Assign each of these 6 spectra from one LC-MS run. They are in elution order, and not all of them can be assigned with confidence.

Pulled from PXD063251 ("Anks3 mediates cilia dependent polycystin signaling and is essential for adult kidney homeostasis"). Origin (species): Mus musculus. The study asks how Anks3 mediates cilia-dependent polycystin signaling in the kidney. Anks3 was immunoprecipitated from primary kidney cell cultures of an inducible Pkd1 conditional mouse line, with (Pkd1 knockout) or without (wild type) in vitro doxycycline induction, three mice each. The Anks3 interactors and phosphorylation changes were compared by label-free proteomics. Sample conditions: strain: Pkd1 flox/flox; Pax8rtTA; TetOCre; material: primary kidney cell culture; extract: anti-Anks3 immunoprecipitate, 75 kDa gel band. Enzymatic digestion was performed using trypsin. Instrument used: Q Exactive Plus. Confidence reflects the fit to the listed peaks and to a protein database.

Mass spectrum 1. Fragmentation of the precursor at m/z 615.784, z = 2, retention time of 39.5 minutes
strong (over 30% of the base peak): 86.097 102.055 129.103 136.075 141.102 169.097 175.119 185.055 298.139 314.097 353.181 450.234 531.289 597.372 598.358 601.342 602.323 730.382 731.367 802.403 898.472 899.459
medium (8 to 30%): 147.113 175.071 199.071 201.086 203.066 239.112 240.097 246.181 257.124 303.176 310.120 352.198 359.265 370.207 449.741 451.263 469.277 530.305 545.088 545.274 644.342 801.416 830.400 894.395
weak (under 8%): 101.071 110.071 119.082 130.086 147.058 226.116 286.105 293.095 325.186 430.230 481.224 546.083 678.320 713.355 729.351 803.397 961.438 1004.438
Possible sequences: {"DSEPAEAGGIQ[+0.9840]R": "moderate"}
Observed mass: 1229.553 Da
Peak assignments:
| m/z | ion |
|---|---|
| 86.097 | L/I immonium |
| 102.055 | E immonium |
| 175.071 | a2 |
| 175.119 | y1 |
| 185.055 | b2-H2O |
| 203.066 | b2 |
| 298.139 | internal EPA |
| 314.097 | b3-H2O |
| 450.234 | y9(2+) |
| 531.289 | y5 |
| 602.323 | y6 |
| 713.355 | y7-H2O |
| 731.367 | y7 |
| 802.403 | y8 |
| 899.459 | y9 |

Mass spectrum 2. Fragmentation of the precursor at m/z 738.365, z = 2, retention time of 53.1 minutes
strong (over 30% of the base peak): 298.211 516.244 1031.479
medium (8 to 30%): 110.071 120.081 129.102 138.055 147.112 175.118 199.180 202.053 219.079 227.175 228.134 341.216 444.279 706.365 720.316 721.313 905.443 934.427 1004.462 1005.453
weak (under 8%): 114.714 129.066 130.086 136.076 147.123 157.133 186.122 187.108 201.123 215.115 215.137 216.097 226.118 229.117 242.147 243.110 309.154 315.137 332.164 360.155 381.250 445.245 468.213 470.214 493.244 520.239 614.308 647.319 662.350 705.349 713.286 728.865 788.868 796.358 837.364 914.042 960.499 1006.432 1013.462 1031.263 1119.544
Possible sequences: {"LLAM[+15.9949]PPNETC[+71.0371]TAK": "moderate"}
Observed mass: 1474.715 Da
Peak assignments:
| m/z | ion |
|---|---|
| 129.102 | y1-H2O |
| 130.086 | y1-NH3 |
| 147.112 | y1 |
| 199.180 | a2 |
| 201.123 | y2-NH3 |
| 219.079 | internal AM[+15.9949] |
| 227.175 | b2 |
| 298.211 | b3 |
| 309.154 | internal PPN |
| 332.164 | internal LAM[+15.9949] |
| 381.250 | b4-CH4SO |
| 445.245 | b4 |
| 493.244 | y4 |
| 516.244 | y9(2+) |
| 706.365 | precursor-CH4SO(2+) |
| 713.286 | internal PPNETC[+71.0371] |
| 934.427 | y8 |
| 1013.462 | y9-H2O |
| 1031.479 | y9 |

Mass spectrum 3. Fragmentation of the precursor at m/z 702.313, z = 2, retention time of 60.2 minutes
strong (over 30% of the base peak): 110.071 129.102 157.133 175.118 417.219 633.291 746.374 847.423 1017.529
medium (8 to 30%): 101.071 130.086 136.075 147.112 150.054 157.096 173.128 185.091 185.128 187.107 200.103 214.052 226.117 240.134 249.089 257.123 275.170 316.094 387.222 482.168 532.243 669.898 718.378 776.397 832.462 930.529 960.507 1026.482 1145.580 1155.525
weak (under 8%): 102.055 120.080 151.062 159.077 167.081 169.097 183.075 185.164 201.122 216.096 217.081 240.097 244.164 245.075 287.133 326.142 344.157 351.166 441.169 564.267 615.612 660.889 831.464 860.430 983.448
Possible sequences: no peptide assigned
Observed mass: 1402.611 Da

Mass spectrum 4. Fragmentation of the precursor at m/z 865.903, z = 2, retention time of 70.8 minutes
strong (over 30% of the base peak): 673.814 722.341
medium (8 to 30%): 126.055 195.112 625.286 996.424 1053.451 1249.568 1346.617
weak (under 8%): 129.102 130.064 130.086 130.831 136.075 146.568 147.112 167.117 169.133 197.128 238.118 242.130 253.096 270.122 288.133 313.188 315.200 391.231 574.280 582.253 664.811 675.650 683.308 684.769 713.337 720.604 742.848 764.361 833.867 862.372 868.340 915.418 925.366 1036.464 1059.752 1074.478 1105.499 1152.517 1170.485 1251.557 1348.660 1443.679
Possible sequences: {"WTPPPVGPSETC[+71.0371]SSSK": "moderate"}
Observed mass: 1729.791 Da
Peak assignments:
| m/z | ion |
|---|---|
| 129.102 | y1-H2O |
| 130.086 | y1-NH3 |
| 147.112 | y1 |
| 167.117 | internal PP-CO |
| 169.133 | internal PV-CO |
| 195.112 | internal PP |
| 197.128 | internal PV |
| 270.122 | b2-H2O |
| 288.133 | b2 |
| 391.231 | internal PPPV |
| 582.253 | y5 |
| 625.286 | y12(2+) |
| 664.811 | y13-H2O(2+) |
| 673.814 | y13(2+) |
| 683.308 | y6 |
| 713.337 | y14-H2O(2+) |
| 722.341 | y14(2+) |
| 764.361 | y15-NH3(2+) |
| 996.424 | y9 |
| 1053.451 | y10 |
| 1152.517 | y11 |
| 1249.568 | y12 |
| 1346.617 | y13 |
| 1443.679 | y14 |

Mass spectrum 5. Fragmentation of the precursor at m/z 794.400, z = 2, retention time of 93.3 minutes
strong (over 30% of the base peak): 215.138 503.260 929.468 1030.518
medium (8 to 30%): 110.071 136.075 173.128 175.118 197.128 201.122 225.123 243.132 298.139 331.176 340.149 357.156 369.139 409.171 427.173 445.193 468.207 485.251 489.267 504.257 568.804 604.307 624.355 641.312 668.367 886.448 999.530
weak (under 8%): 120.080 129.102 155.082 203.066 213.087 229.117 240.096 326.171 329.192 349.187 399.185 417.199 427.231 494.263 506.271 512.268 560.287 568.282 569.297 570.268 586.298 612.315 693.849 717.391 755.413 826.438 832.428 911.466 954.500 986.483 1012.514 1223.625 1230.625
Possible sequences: {"ELDSITPDITPGW[+15.9949]K": "moderate"}
Observed mass: 1586.785 Da
Peak assignments:
| m/z | ion |
|---|---|
| 129.102 | y1-H2O |
| 155.082 | internal PG |
| 173.128 | internal SI-CO |
| 201.122 | internal SI |
| 203.066 | internal DS |
| 213.087 | internal PD |
| 215.138 | a2 |
| 225.123 | b2-H2O |
| 229.117 | internal LD |
| 243.132 | b2 |
| 326.171 | internal PDI |
| 331.176 | y2-H2O |
| 340.149 | b3-H2O |
| 349.187 | y2 |
| 357.156 | internal PGW[+15.9949] |
| 417.199 | a4 |
| 445.193 | b4 |
| 485.251 | y4-H2O |
| 503.260 | y4 |
| 586.298 | y5-H2O |
| 604.307 | y5 |
| 641.312 | b6-H2O |
| 717.391 | y6 |
| 832.428 | y7 |
| 911.466 | y8-H2O |
| 929.468 | y8 |
| 1012.514 | y9-H2O |
| 1030.518 | y9 |
| 1230.625 | y11 |

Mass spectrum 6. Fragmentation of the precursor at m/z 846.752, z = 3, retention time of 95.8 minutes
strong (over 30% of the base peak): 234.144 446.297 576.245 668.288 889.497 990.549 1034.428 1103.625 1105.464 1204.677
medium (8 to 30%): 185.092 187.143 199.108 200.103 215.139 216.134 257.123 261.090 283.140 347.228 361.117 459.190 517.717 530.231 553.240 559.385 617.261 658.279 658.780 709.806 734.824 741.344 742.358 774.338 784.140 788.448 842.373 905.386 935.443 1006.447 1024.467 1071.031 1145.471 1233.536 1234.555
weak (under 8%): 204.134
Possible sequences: unknown
Observed mass: 2537.234 Da